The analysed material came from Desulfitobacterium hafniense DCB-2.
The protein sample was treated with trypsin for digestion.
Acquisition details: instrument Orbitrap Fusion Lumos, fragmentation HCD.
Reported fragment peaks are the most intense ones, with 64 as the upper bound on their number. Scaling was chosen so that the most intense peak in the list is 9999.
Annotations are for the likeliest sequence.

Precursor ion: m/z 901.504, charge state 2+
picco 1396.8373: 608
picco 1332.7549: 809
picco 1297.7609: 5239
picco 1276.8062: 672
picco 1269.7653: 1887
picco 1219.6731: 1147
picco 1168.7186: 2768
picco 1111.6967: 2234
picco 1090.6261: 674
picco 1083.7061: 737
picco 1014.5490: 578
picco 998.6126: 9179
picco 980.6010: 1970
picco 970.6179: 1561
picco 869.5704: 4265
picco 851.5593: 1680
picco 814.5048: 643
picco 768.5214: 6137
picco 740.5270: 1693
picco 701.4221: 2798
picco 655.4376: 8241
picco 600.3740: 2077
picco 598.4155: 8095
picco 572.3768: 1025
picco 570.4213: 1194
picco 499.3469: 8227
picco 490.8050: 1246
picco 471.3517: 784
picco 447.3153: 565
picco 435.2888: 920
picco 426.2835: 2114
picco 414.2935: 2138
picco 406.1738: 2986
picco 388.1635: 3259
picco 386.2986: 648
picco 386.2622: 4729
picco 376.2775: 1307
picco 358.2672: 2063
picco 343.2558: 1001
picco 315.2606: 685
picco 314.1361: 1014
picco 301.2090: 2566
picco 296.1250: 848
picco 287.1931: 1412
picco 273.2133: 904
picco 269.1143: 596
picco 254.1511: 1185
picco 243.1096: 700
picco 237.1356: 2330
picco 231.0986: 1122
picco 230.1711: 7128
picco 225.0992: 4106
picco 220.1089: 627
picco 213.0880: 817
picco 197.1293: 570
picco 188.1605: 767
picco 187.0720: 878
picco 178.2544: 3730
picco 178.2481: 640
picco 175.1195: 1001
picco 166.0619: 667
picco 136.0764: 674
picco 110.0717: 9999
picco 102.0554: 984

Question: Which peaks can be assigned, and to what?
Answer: 102.06 [imm. E]; 110.07 [imm. H]; 136.08 [imm. Y]; 187.07 [GE internal]; 213.09 [TE-18 internal]; 225.10 [HS internal]; 230.17 [intact tag]; 231.10 [TE internal]; 237.14 [VH internal]; 269.11 [y2]; 287.19 [b1]; 358.27 [a2]; 386.26 [b2]; 388.16 [y3-18]; 406.17 [y3]; 471.35 [a3]; 499.35 [b3]; 570.42 [a4]; 598.42 [b4]; 655.44 [b5]; 740.53 [a6]; 768.52 [b6]; 851.56 [b7-18]; 869.57 [b7]; 970.62 [a8]; 980.60 [b8-18]; 998.61 [b8]; 1083.71 [a9]; 1111.70 [b9]; 1168.72 [b10]; 1269.77 [a11]; 1297.76 [b11]; 1396.84 [b12]

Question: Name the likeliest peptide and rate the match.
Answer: (tmt)-GVLVGLTEIGEVHSY
Certainty: confident

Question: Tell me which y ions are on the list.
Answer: y2 and y3.